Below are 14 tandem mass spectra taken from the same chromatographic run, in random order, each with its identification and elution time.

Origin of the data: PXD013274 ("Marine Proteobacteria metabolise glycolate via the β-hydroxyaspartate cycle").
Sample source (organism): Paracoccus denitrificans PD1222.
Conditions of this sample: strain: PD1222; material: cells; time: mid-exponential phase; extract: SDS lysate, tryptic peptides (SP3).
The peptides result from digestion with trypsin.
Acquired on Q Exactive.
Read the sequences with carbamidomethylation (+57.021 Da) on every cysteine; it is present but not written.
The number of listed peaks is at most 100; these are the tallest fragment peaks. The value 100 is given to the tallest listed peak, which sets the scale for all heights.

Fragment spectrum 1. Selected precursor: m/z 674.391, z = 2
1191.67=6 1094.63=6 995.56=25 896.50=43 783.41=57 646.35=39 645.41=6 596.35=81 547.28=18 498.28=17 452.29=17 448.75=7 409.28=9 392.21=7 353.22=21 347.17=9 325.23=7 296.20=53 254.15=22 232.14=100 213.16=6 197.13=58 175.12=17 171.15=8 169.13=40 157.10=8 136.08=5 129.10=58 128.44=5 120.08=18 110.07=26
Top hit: GVPVVIHVVTDGR [secure]
Assigned peaks: 175.12 (y1); 232.14 (y2); 347.17 (y3); 547.28 (y5); 646.35 (y6); 783.41 (y7); 392.21 (y7^2+); 896.50 (y8); 448.75 (y8^2+); 995.56 (y9); 498.28 (y9^2+); 1094.63 (y10); 596.35 (y11^2+); 157.10 (b2); 254.15 (b3); 353.22 (b4); 452.29 (b5); 129.10 (a2); 169.13 (VP-28 internal); 197.13 (VP internal); 213.16 (VI internal); 296.20 (VPV internal); 409.28 (PVVI internal); 645.41 (PVVIHV internal); 110.07 (imm. H)
RT (min): 58.0

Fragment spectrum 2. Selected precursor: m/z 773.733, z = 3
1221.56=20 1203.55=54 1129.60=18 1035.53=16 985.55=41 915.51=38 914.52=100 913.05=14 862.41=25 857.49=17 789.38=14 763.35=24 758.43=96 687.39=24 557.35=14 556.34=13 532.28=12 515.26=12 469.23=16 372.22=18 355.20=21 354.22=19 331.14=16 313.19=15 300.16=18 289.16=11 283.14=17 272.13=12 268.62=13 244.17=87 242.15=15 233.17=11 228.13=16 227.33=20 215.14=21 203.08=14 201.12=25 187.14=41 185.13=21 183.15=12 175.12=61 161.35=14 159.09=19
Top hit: VDGFICAVGSGGTLAGVAMALQPK [secure]
Assigned peaks: 244.17 (y2); 372.22 (y3); 556.34 (y5); 687.39 (y6); 758.43 (y7); 857.49 (y8); 914.52 (y9); 985.55 (y10); 272.13 (b3); 532.28 (b5); 763.35 (b7); 862.41 (b8); 1221.56 (b13); 354.22 (y3-18); 355.20 (y3-17); 1203.55 (b13-18); 185.13 (LA internal); 187.14 (TL-28 internal); 203.08 (AM internal); 215.14 (TL internal); 228.13 (AVG internal); 242.15 (LQ internal); 313.19 (ALQ internal); 331.14 (CAV internal)
RT (min): 119.1

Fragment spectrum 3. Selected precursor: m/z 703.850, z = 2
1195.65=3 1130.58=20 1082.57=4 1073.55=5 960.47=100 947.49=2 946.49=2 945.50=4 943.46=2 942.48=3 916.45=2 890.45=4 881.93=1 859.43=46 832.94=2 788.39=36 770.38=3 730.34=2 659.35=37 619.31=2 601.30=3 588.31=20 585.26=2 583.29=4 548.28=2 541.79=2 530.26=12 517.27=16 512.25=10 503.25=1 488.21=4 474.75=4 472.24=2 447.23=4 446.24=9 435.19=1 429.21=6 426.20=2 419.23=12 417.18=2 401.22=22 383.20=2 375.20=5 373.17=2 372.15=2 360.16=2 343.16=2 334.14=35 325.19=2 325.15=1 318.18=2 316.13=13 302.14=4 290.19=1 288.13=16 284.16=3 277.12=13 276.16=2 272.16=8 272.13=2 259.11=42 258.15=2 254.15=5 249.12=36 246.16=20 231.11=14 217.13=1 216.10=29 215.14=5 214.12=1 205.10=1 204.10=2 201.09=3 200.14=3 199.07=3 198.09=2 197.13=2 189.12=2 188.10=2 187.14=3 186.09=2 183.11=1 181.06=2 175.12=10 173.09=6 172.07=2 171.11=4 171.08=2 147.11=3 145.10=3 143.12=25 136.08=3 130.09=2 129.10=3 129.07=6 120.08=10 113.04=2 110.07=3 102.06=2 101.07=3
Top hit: EFGITAEAAAAEAR [secure]
Assigned peaks: 175.12 (y1); 246.16 (y2); 375.20 (y3); 446.24 (y4); 517.27 (y5); 588.31 (y6); 659.35 (y7); 788.39 (y8); 859.43 (y9); 960.47 (y10); 1073.55 (y11); 1130.58 (y12); 277.12 (b2); 334.14 (b3); 447.23 (b4); 548.28 (b5); 619.31 (b6); 770.38 (y8-18); 259.11 (b2-18); 316.13 (b3-18); 429.21 (b4-18); 530.26 (b5-18); 601.30 (b6-18); 730.34 (b7-18); 943.46 (b10-18); 102.06 (a1); 249.12 (a2); 419.23 (a4); 143.12 (GI-28 internal); 145.10 (TA-28 internal); 171.11 (GI internal); 173.09 (TA internal); 187.14 (IT-28 internal); 197.13 (IT-18 internal); 201.09 (AE internal); 205.10 (FG internal); 214.12 (AAA internal); 215.14 (IT internal); 254.15 (GIT-18 internal); 272.13 (AEA internal); 272.16 (GIT internal); 302.14 (TAE internal); 318.18 (FGI internal); 343.16 (AEAA internal); 373.17 (TAEA internal); 120.08 (imm. F)
RT (min): 57.4

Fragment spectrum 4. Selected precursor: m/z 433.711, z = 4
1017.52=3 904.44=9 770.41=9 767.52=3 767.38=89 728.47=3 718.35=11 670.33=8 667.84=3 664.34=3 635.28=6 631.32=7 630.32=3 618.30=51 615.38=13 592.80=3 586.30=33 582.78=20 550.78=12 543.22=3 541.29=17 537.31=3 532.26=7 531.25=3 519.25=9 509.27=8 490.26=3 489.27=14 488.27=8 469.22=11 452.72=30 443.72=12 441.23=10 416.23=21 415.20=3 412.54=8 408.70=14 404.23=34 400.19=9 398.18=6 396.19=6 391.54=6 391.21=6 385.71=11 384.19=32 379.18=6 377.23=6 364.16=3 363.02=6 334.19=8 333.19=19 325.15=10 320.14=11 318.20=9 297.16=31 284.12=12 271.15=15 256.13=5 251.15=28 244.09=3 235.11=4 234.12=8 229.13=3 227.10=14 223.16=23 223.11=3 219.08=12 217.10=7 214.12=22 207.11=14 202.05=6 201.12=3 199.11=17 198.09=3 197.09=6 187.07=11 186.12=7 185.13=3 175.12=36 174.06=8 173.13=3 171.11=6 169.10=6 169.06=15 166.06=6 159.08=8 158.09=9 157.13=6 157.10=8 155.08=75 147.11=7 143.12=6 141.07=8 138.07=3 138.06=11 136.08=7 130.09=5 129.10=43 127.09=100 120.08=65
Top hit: GPEGGVAM(ox)LHPEHAGTR [secure]
Assigned peaks: 175.12 (y1); 333.19 (y3); 404.23 (y4); 541.29 (y5); 271.15 (y5^2+); 670.33 (y6); 767.38 (y7); 384.19 (y7^2+); 904.44 (y8); 452.72 (y8^2+); 1017.52 (y9); 509.27 (y9^2+); 582.78 (y10^2+); 618.30 (y11^2+); 412.54 (y11^3+); 667.84 (y12^2+); 155.08 (b2); 284.12 (b3); 158.09 (y1-17); 443.72 (y8-18^2+); 550.78 (y10-64^2+); 586.30 (y11-64^2+); 127.09 (a2); 256.13 (a3); 129.10 (GV-28 internal); 141.07 (GT-18 internal); 143.12 (VA-28 internal); 157.10 (GV internal); 159.08 (GT internal); 169.06 (EG-18 internal); 171.11 (VA internal); 187.07 (EG internal); 199.11 (PE-28 internal); 214.12 (GGV internal); 219.08 (AM(ox) internal); 223.16 (LH-28 internal); 227.10 (PE internal); 244.09 (EGG internal); 251.15 (LH internal); 364.16 (HPE internal); 398.18 (M(ox)LH internal); 469.22 (AM(ox)LH internal)
RT (min): 27.5

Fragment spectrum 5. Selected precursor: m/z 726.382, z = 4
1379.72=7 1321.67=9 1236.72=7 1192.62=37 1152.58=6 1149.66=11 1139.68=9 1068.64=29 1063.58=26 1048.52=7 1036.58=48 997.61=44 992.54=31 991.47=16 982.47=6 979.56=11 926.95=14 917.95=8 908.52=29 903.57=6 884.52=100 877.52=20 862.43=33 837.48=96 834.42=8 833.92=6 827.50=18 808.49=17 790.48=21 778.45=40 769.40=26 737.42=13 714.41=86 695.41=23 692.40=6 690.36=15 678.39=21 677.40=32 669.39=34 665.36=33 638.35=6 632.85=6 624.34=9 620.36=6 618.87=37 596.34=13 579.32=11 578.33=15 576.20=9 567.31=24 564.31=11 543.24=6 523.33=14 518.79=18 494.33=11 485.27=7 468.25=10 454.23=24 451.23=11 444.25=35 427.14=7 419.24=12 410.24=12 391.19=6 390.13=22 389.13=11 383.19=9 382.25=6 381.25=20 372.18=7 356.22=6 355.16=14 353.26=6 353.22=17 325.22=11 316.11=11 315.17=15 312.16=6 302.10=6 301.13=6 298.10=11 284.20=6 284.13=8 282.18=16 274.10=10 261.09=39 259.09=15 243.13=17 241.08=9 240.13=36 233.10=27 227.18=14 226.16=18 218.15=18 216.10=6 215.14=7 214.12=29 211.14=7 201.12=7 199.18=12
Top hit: VNTPIAVLLEEGESADDIGAAPAPKPEAK [secure]
Assigned peaks: 218.15 (y2); 444.25 (y4); 669.39 (y6); 837.48 (y8); 419.24 (y8^2+); 908.52 (y9); 979.56 (y10); 1036.58 (y11); 518.79 (y11^2+); 1149.66 (y12); 632.85 (y13^2+); 1379.72 (y14); 690.36 (y14^2+); 769.40 (y16^2+); 833.92 (y17^2+); 862.43 (y18^2+); 926.95 (y19^2+); 991.47 (y20^2+); 214.12 (b2); 315.17 (b3); 596.34 (b6); 695.41 (b7); 808.49 (b8); 201.12 (y2-17); 410.24 (y8-18^2+); 624.34 (y13-17^2+); 917.95 (y19-18^2+); 982.47 (y20-18^2+); 578.33 (b6-18); 677.40 (b7-18); 790.48 (b8-18); 903.57 (b9-18); 240.13 (AAP internal); 274.10 (GES internal); 282.18 (PIA internal); 284.20 (IAV internal); 298.10 (EEG-18 internal); 302.10 (ADD internal); 316.11 (EEG internal); 356.22 (LLE internal); 372.18 (LEE internal); 381.25 (PIAV internal); 389.13 (SADD internal); 494.33 (PIAVL internal); 834.42 (y17^2+ 13C)
Likely co-fragmented peptide: VDPAALGLPLLSER/2 at m/z 725.92, with 312.16 (b3); 383.19 (b4); 391.19 (y3); 454.23 (b5); 567.31 (b6); 714.41 (y6); 737.42 (b8); 827.50 (y7); 884.52 (y8); 997.61 (y9); 1068.64 (y10); 1139.68 (y11)
RT (min): 105.2

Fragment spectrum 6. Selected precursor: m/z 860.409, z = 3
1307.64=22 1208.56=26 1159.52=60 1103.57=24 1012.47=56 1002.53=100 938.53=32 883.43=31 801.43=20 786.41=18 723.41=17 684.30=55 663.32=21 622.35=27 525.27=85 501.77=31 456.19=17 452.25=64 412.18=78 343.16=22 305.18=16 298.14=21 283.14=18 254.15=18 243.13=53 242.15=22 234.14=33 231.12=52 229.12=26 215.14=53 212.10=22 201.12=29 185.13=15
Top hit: NPAELPWGDIDVIM(ox)ECTGIFASK [secure]
Assigned peaks: 234.14 (y2); 305.18 (y3); 452.25 (y4); 622.35 (y6); 723.41 (y7); 883.43 (y8); 1012.47 (y9); 1159.52 (y10); 212.10 (b2); 283.14 (b3); 412.18 (b4); 525.27 (b5); 1208.56 (b11); 1307.64 (b12); 201.12 (DI-28 internal); 215.14 (EL-28 internal); 229.12 (DI internal); 243.13 (EL internal); 298.14 (PAE internal); 456.19 (PWGD internal); 684.30 (PWGDID internal)
RT (min): 125.4

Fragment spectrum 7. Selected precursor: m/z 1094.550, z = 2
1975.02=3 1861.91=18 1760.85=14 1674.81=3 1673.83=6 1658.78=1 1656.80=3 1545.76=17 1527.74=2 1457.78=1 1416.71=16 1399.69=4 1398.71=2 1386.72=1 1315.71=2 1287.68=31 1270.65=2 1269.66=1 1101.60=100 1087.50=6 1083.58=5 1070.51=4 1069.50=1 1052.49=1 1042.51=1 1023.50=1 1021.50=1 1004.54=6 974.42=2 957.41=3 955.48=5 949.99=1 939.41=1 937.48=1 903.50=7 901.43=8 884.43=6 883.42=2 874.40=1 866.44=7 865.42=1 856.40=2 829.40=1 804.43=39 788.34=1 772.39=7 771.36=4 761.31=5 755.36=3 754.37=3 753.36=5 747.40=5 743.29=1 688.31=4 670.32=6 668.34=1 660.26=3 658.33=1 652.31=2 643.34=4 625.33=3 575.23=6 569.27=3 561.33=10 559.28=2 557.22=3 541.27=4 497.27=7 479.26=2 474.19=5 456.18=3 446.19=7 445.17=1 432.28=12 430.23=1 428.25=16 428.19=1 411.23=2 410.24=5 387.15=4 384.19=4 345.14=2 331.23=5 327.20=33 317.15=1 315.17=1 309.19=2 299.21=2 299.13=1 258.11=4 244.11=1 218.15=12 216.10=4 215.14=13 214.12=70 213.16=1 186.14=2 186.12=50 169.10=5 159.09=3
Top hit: NVITSQEEWPTVGWETIAK [secure]
Assigned peaks: 218.15 (y2); 331.23 (y3); 432.28 (y4); 561.33 (y5); 747.40 (y6); 804.43 (y7); 903.50 (y8); 1004.54 (y9); 1101.60 (y10); 1287.68 (y11); 1416.71 (y12); 1545.76 (y13); 1673.83 (y14); 1760.85 (y15); 1861.91 (y16); 214.12 (b2); 327.20 (b3); 428.25 (b4); 643.34 (b6); 772.39 (b7); 901.43 (b8); 1087.50 (b9); 1083.58 (y10-18); 1269.66 (y11-18); 1270.65 (y11-17); 1398.71 (y12-18); 1399.69 (y12-17); 1527.74 (y13-18); 1656.80 (y14-17); 309.19 (b3-18); 410.24 (b4-18); 411.23 (b4-17); 497.27 (b5-18); 625.33 (b6-18); 754.37 (b7-18); 755.36 (b7-17); 883.42 (b8-18); 1069.50 (b9-18); 186.12 (a2); 299.21 (a3); 213.16 (VI internal); 215.14 (IT internal); 216.10 (SQ internal); 244.11 (GW internal); 258.11 (QE internal); 299.13 (TSQ-18 internal); 317.15 (TSQ internal); 345.14 (SQE internal); 387.15 (QEE internal); 430.23 (ITSQ internal); 445.17 (EEW internal); 446.19 (TSQE internal); 474.19 (SQEE internal); 670.32 (PTVGWE internal); 159.09 (imm. W)
RT (min): 100.5

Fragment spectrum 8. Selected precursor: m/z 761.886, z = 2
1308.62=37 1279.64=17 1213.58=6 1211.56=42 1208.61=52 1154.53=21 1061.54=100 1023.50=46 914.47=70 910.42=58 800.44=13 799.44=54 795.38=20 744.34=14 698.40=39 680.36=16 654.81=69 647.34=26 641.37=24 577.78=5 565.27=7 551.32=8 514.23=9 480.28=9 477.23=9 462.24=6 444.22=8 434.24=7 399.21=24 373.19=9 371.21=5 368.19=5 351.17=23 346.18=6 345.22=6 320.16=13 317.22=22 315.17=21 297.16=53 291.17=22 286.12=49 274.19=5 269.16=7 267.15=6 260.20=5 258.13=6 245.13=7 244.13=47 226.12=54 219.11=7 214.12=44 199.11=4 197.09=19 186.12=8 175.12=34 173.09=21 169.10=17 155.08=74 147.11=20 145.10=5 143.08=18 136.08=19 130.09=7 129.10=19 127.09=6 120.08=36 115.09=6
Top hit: AATAFFDTGPQAAVR [secure]
Assigned peaks: 175.12 (y1); 274.19 (y2); 345.22 (y3); 641.37 (y6); 698.40 (y7); 799.44 (y8); 914.47 (y9); 1061.54 (y10); 1208.61 (y11); 1279.64 (y12); 143.08 (b2); 244.13 (b3); 315.17 (b4); 462.24 (b5); 226.12 (b3-18); 297.16 (b4-18); 444.22 (b5-18); 115.09 (a2); 434.24 (a5); 127.09 (GP-28 internal); 145.10 (AT-28 internal); 155.08 (GP internal); 173.09 (AT internal); 219.11 (AF internal); 320.16 (TAF internal); 368.19 (PQAA internal); 120.08 (imm. F)
RT (min): 64.2

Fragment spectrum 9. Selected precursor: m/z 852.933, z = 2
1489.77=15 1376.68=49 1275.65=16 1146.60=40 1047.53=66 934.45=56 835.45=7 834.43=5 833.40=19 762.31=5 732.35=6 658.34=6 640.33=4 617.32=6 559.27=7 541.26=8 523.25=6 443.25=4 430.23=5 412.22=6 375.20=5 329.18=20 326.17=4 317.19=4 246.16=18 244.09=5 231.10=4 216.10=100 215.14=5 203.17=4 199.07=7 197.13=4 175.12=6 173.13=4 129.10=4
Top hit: SQITEVLTTDEIEAR [secure]
Assigned peaks: 175.12 (y1); 246.16 (y2); 375.20 (y3); 617.32 (y5); 732.35 (y6); 833.40 (y7); 934.45 (y8); 1047.53 (y9); 1146.60 (y10); 1275.65 (y11); 1376.68 (y12); 1489.77 (y13); 216.10 (b2); 329.18 (b3); 430.23 (b4); 559.27 (b5); 658.34 (b6); 199.07 (b2-17); 412.22 (b4-18); 541.26 (b5-18); 640.33 (b6-18); 197.13 (IT-18 internal); 215.14 (IT internal); 231.10 (TE internal); 443.25 (ITEV internal)
RT (min): 72.0

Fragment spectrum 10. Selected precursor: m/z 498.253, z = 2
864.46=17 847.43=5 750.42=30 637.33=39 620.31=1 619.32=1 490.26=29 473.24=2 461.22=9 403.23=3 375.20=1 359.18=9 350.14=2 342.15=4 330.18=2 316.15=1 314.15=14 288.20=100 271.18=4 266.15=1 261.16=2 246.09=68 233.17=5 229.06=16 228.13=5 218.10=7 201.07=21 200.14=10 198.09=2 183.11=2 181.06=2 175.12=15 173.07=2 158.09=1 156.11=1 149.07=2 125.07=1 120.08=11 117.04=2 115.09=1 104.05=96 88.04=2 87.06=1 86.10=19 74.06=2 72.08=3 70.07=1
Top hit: MNLFSDIR [secure]
Assigned peaks: 175.12 (y1); 288.20 (y2); 403.23 (y3); 490.26 (y4); 637.33 (y5); 750.42 (y6); 864.46 (y7); 246.09 (b2); 359.18 (b3); 158.09 (y1-17); 271.18 (y2-17); 473.24 (y4-17); 619.32 (y5-18); 620.31 (y5-17); 847.43 (y7-17); 229.06 (b2-17); 342.15 (b3-17); 218.10 (a2); 200.14 (NL-28 internal); 228.13 (NL internal); 233.17 (LF-28 internal); 261.16 (LF internal); 316.15 (SDI internal); 350.14 (FSD internal); 375.20 (NLF internal); 86.10 (imm. L/I); 87.06 (imm. N); 88.04 (imm. D); 104.05 (imm. M); 120.08 (imm. F)
RT (min): 73.3

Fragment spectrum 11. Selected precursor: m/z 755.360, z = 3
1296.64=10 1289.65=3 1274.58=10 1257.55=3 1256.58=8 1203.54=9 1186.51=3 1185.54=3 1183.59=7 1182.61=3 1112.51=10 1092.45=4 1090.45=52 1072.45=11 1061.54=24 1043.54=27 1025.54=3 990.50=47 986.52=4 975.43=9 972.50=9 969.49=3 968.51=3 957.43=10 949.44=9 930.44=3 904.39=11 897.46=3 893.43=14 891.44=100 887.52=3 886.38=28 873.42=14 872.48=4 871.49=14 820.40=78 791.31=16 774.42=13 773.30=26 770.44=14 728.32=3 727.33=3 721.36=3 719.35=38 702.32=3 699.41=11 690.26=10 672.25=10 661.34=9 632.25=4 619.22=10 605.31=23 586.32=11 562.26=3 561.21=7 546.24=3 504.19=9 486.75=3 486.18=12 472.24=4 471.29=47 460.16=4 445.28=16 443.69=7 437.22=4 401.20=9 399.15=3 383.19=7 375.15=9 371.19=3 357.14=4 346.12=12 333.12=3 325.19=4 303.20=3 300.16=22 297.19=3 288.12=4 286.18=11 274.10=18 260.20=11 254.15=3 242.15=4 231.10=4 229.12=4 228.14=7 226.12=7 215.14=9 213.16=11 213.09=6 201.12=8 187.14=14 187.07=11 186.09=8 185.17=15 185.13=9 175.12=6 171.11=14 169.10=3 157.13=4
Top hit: SGETEDATIADLAVATNCGQIK [secure]
Assigned peaks: 260.20 (y2); 445.28 (y4); 605.31 (y5); 719.35 (y6); 820.40 (y7); 891.44 (y8); 990.50 (y9); 1061.54 (y10); 1289.65 (y12); 274.10 (b3); 375.15 (b4); 504.19 (b5); 619.22 (b6); 690.26 (b7); 791.31 (b8); 904.39 (b9); 975.43 (b10); 1090.45 (b11); 1203.54 (b12); 1274.58 (b13); 873.42 (y8-18); 437.22 (y8-18^2+); 972.50 (y9-18); 486.75 (y9-18^2+); 1043.54 (y10-18); 357.14 (b4-18); 486.18 (b5-18); 672.25 (b7-18); 773.30 (b8-18); 886.38 (b9-18); 1072.45 (b11-18); 1185.54 (b12-18); 157.13 (IA-28 internal); 171.11 (AV internal); 185.13 (IA internal); 186.09 (GQ internal); 187.07 (GE internal); 187.14 (TI-28 internal); 201.12 (DL-28 internal); 213.09 (ET-18 internal); 215.14 (TI internal); 229.12 (DL internal); 231.10 (ET internal); 242.15 (QI internal); 286.18 (ATI internal); 288.12 (GET internal); 300.16 (IAD internal); 346.12 (CGQ internal); 371.19 (ADLA internal); 401.20 (DATI internal); 460.16 (NCGQ internal)
Likely co-fragmented peptide: GNDKFVILGGAM(ox)GDTALDPAGVK/3 at m/z 754.72, with 303.20 (y3); 471.29 (y5); 562.26 (b5); 586.32 (y6); 699.41 (y7); 770.44 (y8); 774.42 (b7); 871.49 (y9); 986.52 (y10)
RT (min): 77.3

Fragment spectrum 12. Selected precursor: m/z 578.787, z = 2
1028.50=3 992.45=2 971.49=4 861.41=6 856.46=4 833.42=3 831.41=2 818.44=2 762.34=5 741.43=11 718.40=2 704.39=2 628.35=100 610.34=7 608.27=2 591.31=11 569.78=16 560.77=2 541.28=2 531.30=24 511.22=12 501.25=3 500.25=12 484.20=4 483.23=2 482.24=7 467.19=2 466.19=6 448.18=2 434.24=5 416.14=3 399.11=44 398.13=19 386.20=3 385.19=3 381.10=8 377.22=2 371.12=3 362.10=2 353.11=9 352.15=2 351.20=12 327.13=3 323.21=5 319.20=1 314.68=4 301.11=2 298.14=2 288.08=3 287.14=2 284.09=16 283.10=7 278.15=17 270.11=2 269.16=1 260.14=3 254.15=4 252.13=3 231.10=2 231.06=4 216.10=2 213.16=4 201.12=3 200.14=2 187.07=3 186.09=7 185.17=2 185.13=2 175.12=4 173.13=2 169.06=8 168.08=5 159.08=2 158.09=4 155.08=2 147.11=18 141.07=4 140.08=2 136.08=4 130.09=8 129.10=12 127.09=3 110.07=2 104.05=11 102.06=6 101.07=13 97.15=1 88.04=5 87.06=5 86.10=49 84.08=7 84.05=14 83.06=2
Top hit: QGDDLPPGVMK [secure]
Assigned peaks: 147.11 (y1); 278.15 (y2); 377.22 (y3); 434.24 (y4); 531.30 (y5); 628.35 (y6); 314.68 (y6^2+); 741.43 (y7); 856.46 (y8); 971.49 (y9); 1028.50 (y10); 186.09 (b2); 301.11 (b3); 416.14 (b4); 129.10 (y1-18); 130.09 (y1-17); 260.14 (y2-18); 168.08 (b2-18); 169.06 (b2-17); 283.10 (b3-18); 284.09 (b3-17); 398.13 (b4-18); 399.11 (b4-17); 511.22 (b5-18); 608.27 (b6-18); 762.34 (b8-18); 861.41 (b9-18); 992.45 (b10-18); 101.07 (a1); 158.09 (a2); 569.78 (precursor-18^2+); 127.09 (PG-28 internal); 155.08 (PG internal); 231.06 (DD internal); 252.13 (PPG internal); 254.15 (PGV internal); 288.08 (GDD internal); 351.20 (PPGV internal); 385.19 (PGVM internal); 482.24 (PPGVM internal); 84.05 (imm. Q-17); 84.08 (imm. K-17); 86.10 (imm. L/I); 88.04 (imm. D); 104.05 (imm. M)
RT (min): 39.7

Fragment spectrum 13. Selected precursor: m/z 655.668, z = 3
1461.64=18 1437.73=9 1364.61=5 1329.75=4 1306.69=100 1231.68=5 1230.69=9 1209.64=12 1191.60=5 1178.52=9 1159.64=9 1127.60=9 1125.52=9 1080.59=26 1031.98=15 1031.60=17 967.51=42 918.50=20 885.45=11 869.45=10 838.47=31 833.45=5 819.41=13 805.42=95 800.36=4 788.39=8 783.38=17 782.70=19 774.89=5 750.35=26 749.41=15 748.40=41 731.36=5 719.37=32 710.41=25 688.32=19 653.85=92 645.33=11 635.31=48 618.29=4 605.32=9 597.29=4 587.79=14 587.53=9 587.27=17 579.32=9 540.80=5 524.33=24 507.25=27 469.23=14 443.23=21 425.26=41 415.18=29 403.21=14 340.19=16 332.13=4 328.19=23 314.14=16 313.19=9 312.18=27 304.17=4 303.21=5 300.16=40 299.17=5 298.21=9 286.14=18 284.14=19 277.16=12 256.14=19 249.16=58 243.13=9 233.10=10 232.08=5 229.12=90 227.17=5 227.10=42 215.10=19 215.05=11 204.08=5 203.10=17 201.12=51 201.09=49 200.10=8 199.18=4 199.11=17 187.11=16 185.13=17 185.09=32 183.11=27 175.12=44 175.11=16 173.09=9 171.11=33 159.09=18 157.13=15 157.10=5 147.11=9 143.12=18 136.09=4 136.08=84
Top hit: IDVAEMPELEQWVLHR [secure]
Assigned peaks: 175.12 (y1); 312.18 (y2); 425.26 (y3); 524.33 (y4); 710.41 (y5); 838.47 (y6); 967.51 (y7); 1080.59 (y8); 540.80 (y8^2+); 1209.64 (y9); 605.32 (y9^2+); 1306.69 (y10); 653.85 (y10^2+); 1437.73 (y11); 719.37 (y11^2+); 819.41 (y13^2+); 229.12 (b2); 328.19 (b3); 645.33 (y10-17^2+); 774.89 (y12-18^2+); 201.12 (a2); 286.14 (DVA internal); 300.16 (VAE internal); 332.13 (AEM internal); 340.19 (PEL internal); 415.18 (DVAE internal); 469.23 (PELE internal); 597.29 (PELEQ internal); 159.09 (imm. W)
RT (min): 110.9

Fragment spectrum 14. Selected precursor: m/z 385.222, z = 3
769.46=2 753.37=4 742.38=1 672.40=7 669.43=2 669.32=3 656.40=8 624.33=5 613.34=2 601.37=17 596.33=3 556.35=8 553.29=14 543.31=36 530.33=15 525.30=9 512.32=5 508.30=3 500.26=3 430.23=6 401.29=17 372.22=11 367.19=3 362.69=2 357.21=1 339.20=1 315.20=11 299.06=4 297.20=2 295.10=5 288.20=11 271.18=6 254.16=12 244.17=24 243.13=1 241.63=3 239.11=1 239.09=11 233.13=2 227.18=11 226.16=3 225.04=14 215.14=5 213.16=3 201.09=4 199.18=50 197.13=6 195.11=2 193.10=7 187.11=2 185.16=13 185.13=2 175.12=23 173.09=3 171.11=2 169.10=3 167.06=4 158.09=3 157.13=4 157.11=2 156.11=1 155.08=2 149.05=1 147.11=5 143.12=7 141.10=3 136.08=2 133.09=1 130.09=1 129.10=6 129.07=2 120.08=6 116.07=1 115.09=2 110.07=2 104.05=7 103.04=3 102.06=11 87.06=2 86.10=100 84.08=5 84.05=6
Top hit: RPMPAAEILR [secure]
Assigned peaks: 175.12 (y1); 288.20 (y2); 401.29 (y3); 530.33 (y4); 601.37 (y5); 672.40 (y6); 769.46 (y7); 254.16 (b2); 193.10 (b3^2+); 241.63 (b4^2+); 553.29 (b5); 624.33 (b6); 753.37 (b7); 157.11 (y1-18); 158.09 (y1-17); 271.18 (y2-17); 512.32 (y4-18); 367.19 (b3-18); 357.21 (a3); 525.30 (a5); 596.33 (a6); 141.10 (PA-28 internal); 169.10 (PA internal); 173.09 (AE-28 internal); 201.09 (AE internal); 215.14 (EI-28 internal); 243.13 (EI internal); 84.05 (imm. E-18); 86.10 (imm. L/I); 102.06 (imm. E); 104.05 (imm. M)
Likely co-fragmented peptide: LILDAPK/2 at m/z 385.24, with 147.11 (y1); 227.18 (b2); 244.17 (y2); 315.20 (y3); 430.23 (y4); 543.31 (y5); 656.40 (y6)
RT (min): 40.9